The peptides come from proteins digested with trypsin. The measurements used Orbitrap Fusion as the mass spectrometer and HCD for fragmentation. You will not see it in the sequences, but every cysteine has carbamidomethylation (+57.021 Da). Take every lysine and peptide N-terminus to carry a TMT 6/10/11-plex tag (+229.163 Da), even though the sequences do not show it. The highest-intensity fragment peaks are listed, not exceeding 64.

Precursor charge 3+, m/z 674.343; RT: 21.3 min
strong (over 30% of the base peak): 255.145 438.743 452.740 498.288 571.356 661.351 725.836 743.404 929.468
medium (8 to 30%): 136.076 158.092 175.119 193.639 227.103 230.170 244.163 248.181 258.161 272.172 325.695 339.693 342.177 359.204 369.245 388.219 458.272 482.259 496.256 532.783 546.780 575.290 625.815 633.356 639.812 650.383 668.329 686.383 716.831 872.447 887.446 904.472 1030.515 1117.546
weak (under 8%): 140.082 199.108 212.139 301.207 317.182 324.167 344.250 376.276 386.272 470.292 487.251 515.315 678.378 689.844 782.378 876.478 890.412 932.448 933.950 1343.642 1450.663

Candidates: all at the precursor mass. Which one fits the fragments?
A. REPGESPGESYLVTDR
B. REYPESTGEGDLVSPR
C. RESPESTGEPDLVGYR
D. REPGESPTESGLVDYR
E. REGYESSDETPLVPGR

Candidate B: REYPESTGEGDLVSPR. Matching b and y ions: 5 for A, 29 for B, 5 for C, 5 for D and 5 for E.

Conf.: 99%
Annotated peaks:
725.836,b11^2
571.356,y5
661.351,b3-NH3
255.145,y2-NH3
452.740,b5^2
743.404,y7
498.288,b2-NH3
929.468,y9
230.170,intact tag
175.119,y1
272.172,y2
359.204,y3
258.161,b2^2
388.219,b4^2
1117.546,y11
458.272,y4
496.256,b6^2
639.812,b9^2
887.446,b5-NH3
342.177,y3-NH3
1030.515,y10
136.076,Imm-Y
339.693,b3^2
716.831,b11-H2O^2
575.290,b8^2
193.639,b1^2
546.780,b7^2
227.103,int PE
872.447,y8
904.472,b5
158.092,y1-NH3
686.383,y6
650.383,a3
668.329,b10^2
876.478,a5
515.315,b2
1450.663,b11
782.378,b12^2
678.378,b3
199.108,int PE-CO
386.272,b1
487.251,b6-H2O^2
1343.642,y13